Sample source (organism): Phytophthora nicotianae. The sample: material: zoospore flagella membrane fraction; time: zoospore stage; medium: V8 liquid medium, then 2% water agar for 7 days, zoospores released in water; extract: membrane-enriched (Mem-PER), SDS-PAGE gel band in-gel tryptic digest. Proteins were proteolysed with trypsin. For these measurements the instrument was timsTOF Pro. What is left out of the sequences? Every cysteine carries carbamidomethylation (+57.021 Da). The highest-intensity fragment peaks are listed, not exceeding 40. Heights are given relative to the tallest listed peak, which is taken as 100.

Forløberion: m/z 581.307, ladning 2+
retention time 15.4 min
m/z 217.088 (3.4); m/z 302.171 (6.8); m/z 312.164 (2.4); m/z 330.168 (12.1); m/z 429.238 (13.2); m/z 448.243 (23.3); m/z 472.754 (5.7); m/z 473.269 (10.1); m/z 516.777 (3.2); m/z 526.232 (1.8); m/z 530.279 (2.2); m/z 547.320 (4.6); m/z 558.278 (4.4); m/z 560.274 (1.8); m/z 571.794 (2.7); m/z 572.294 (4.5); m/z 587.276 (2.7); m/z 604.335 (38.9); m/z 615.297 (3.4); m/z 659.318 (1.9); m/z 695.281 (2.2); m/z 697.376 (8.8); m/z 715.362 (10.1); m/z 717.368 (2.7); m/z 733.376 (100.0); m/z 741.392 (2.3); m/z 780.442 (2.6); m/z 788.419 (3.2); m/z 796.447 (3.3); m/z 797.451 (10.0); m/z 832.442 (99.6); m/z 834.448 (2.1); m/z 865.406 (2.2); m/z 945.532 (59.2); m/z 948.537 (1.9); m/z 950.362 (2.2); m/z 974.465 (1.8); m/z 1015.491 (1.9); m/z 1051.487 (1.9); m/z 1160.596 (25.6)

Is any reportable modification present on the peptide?
No modifications to list.

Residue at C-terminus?
K (lysine).

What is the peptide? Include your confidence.
SELVEGVTAEK
P(correct): 99%

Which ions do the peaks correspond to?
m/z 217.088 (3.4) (?); m/z 302.171 (6.8) (a3); m/z 312.164 (2.4) (?); m/z 330.168 (12.1) (b3); m/z 429.238 (13.2) (b4); m/z 448.243 (23.3) (y4); m/z 472.754 (5.7) (?); m/z 473.269 (10.1) (y9 2+); m/z 516.777 (3.2) (?); m/z 526.232 (1.8) (?); m/z 530.279 (2.2) (y5-NH3); m/z 547.320 (4.6) (y5); m/z 558.278 (4.4) (b5); m/z 560.274 (1.8) (?); m/z 571.794 (2.7) (?); m/z 572.294 (4.5) (precursor-H2O 2+); m/z 587.276 (2.7) (?); m/z 604.335 (38.9) (y6); m/z 615.297 (3.4) (b6); m/z 659.318 (1.9) (?); m/z 695.281 (2.2) (?); m/z 697.376 (8.8) (?); m/z 715.362 (10.1) (y7-H2O); m/z 717.368 (2.7) (?); m/z 733.376 (100.0) (y7); m/z 741.392 (2.3) (?); m/z 780.442 (2.6) (?); m/z 788.419 (3.2) (?); m/z 796.447 (3.3) (?); m/z 797.451 (10.0) (?); m/z 832.442 (99.6) (y8); m/z 834.448 (2.1) (?); m/z 865.406 (2.2) (?); m/z 945.532 (59.2) (y9); m/z 948.537 (1.9) (?); m/z 950.362 (2.2) (?); m/z 974.465 (1.8) (?); m/z 1015.491 (1.9) (b10); m/z 1051.487 (1.9) (?); m/z 1160.596 (25.6) (?)

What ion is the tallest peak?
That's y7 at m/z 733.376, in other words the last 7 residues (EGVTAEK), charge 1+.

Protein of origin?
Peptidase M16 N-terminal domain-containing protein (L914_15125, W2MSX5), residues 402 to 412 (other genes whose proteins hold it: 3).

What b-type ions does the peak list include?
b3, b4, b5, b6 and b10.

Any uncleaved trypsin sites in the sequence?
None.